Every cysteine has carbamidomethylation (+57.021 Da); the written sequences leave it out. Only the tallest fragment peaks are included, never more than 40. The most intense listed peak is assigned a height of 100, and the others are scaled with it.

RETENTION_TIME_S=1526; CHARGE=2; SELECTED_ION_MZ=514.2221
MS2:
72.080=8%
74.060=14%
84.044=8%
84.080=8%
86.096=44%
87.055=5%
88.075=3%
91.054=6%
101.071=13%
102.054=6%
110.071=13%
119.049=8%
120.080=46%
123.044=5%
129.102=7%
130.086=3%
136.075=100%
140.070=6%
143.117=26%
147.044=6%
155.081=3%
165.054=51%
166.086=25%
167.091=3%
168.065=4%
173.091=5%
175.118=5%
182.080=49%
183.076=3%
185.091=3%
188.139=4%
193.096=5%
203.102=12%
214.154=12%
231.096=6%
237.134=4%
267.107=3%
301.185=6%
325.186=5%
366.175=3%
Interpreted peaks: no assignments
Leading candidate: no confident match

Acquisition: Sample conditions: genotype: wild type. Protease for the digest: trypsin. Precursor fragmentation: HCD.